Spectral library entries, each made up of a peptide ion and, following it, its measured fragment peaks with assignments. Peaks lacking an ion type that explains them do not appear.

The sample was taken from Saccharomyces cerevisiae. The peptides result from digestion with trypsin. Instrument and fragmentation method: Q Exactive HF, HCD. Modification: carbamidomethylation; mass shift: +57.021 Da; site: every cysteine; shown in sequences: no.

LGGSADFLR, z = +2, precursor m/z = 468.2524
120.081,19.5 [immonium F] 143.118,10.6 [a2]
171.113,14.2 [b2] 175.119,21.3 [y1]
200.140,10.5 [a3] 228.135,10.4 [b3]
435.272,16.8 [y3] 550.298,9.8 [y4]
604.309,16.8 [y5-NH3] 621.337,11.4 [y5]
708.373,6.9 [y6] 765.389,33.4 [y7]
804.402,6.6 [y8-H2O] 822.411,100.0 [y8]
Reliability: 99%

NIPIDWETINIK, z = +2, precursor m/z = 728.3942
129.102,7.4 [y1-H2O] 147.113,7.1 [y1]
183.149,53.8 [int. IP-CO] 200.140,100.0 [a2]
211.144,21.2 [int. IP] 228.134,17.1 [b2]
326.171,26.2 [int. PID] 374.241,14.3 [y3]
487.327,7.3 [y4] 512.251,5.8 [int. PIDW]
588.371,15.6 [y5] 614.833,40.9 [y10++]
641.294,9.7 [int. PIDWE] 717.416,16.0 [y6]
742.342,10.1 [int. PIDWET] 903.495,26.9 [y7]
969.468,7.8 [b8] 1018.521,72.3 [y8]
1082.557,7.4 [b9] 1131.608,19.0 [y9]
1228.659,63.8 [y10]
Reliability: 99%

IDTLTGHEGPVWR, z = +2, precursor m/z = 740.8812
110.072,16.0 [immonium H] 175.119,19.1 [y1]
187.144,15.2 [int. TL-CO] 215.139,12.0 [int. TL]
217.081,10.5 [int. DT] 229.118,24.9 [b2]
312.155,24.7 [b3-H2O] 330.166,40.3 [b3]
361.199,11.9 [y2] 440.725,21.7 [y7++]
469.236,11.7 [y8++] 519.759,26.9 [y9++]
557.318,14.4 [y4] 576.303,16.8 [y10++]
614.341,70.8 [y5] 617.821,9.5 [y11-H2O++]
626.826,42.2 [y11++] 684.340,27.2 [y12++]
731.875,21.0 [precursor-H2O++] 743.384,53.3 [y6]
867.422,12.2 [b8] 880.442,38.6 [y7]
937.465,91.1 [y8] 1038.512,100.0 [y9]
1151.591,16.1 [y10] 1252.642,11.4 [y11]
Reliability: 99%

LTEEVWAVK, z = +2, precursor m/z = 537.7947
129.103,67.5 [y1-H2O] 130.087,21.3 [y1-NH3]
147.113,41.4 [y1] 159.092,23.4 [immonium W]
187.144,83.4 [a2] 197.129,43.6 [b2-H2O]
213.087,19.7 [int. TE-H2O] 215.139,47.1 [b2]
231.097,17.3 [int. TE] 246.182,17.9 [y2]
317.219,32.7 [y3] 358.162,21.7 [int. EEV]
503.299,50.3 [y4] 602.368,30.2 [y5]
731.409,50.0 [y6] 860.453,100.0 [y7]
961.500,72.4 [y8]
Reliability: 99%

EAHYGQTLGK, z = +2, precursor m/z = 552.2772
110.072,92.9 [immonium H] 129.103,100.0 [y1-H2O]
130.087,40.5 [y1-NH3] 136.076,21.1 [immonium Y]
147.113,52.7 [y1] 173.093,11.1 [a2]
186.124,25.0 [y2-H2O] 204.135,78.6 [y2]
273.135,12.7 [int. HY-CO] 301.129,14.2 [int. HY]
317.219,19.7 [y3] 320.139,41.1 [b3-H2O]
338.146,55.0 [b3] 418.264,14.4 [y4]
452.238,81.8 [y8++] 483.199,13.5 [b4-H2O]
487.757,15.0 [y9++] 501.211,12.0 [b4]
540.220,9.1 [b5-H2O] 543.272,40.3 [precursor-H2O++]
603.347,62.4 [y6] 668.278,13.6 [b6-H2O]
686.285,11.3 [b6] 766.409,88.3 [y7]
769.324,23.4 [b7-H2O] 787.332,16.1 [b7]
882.411,9.2 [b8-H2O] 903.466,12.8 [y8]
Reliability: 99%